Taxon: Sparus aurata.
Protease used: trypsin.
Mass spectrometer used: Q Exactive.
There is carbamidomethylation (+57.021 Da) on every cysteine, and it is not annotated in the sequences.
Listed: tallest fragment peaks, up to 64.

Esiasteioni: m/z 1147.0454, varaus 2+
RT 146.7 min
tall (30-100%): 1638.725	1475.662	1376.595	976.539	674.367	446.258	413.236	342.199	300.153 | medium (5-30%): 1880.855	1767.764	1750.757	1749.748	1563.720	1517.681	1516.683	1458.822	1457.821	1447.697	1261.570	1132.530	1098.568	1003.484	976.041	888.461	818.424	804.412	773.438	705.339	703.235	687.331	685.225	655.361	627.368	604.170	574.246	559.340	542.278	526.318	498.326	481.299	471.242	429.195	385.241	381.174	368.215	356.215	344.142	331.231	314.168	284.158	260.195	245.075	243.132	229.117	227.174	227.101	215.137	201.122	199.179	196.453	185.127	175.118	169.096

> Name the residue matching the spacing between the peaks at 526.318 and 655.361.
The peaks are 129.043 apart, matching glutamate (E) with residue mass 129.043.

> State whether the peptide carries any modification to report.
The answer is no.

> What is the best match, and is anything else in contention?
1. ALDLLEYVDEEDDVDIDALK (probable, 90%)

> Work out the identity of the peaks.
260.195  y(2)
331.231  y(3)
446.258  y(4)
559.340  y(5)
674.367  y(6)
773.438  y(7)
888.461  y(8)
1003.484  y(9)
1132.530  y(10)
1261.570  y(11)
1376.595  y(12)
1475.662  y(13)
1638.725  y(14)
1767.764  y(15)
1880.855  y(16)
185.127  b(2)
300.153  b(3)
413.236  b(4)
526.318  b(5)
655.361  b(6)
818.424  b(7)
1749.748  y(15)-H2O
385.241  a(4)
498.326  a(5)
627.368  a(6)
199.179  int(LL-CO)
201.122  int(LD-CO)
215.137  int(LE-CO)
227.174  int(LL)
229.117  int(LD)
243.132  int(LE)
245.075  int(DE)
342.199  int(LDL)
344.142  int(VDE)
356.215  int(LLE)
471.242  int(DLLE)
1750.757  y(15)-H2O isotope

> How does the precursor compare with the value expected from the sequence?
m/z calculated: 1147.0521. Resulting error: -5.9 ppm.

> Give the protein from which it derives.
Nuclear pore complex protein Nup133 (NUP133, A0A671TQ87), residues 1044 to 1063.

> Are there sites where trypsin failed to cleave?
No, none.

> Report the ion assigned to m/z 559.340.
mz=559.340; ion=y(5); description=the last 5 residues (IDALK), charge 1+